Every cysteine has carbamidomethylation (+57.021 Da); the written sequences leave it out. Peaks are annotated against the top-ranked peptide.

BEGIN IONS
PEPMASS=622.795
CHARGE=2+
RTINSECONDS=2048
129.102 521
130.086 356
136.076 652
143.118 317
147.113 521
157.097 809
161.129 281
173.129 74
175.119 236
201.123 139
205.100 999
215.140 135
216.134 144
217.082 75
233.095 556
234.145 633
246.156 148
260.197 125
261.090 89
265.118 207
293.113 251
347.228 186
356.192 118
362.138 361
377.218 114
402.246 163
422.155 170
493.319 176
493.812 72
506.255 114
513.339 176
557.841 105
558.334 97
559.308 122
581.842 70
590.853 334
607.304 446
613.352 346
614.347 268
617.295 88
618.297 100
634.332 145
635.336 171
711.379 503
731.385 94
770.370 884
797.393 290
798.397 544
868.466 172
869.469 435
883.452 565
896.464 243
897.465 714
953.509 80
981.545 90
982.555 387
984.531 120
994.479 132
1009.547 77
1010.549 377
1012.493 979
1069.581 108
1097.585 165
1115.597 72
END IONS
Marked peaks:
175.119: y1 +R
377.218: y3 +TT
506.255: y4 +E
607.304: y5 +T
770.370: y6 +Y
883.452: y7 +L
1012.493: y8 +E
233.095: b2 +TM
362.138: b3 +E
994.479: y8-H2O
205.100: a2
136.076: imm Y
Top candidate: TMELYTETTR
Confidence: 0.99
Chemical formula: C52H85N13O20S
Monoisotopic mass: 1243.5755 Da
Share of listed intensity explained: 33%

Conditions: Conditions of this sample: organism: Metallosphaera javensis; material: whole cells; treatment: none (host monoculture). For digestion, trypsin was used. Mass spectrometer: Orbitrap Exploris 480. Fragmentation method: HCD.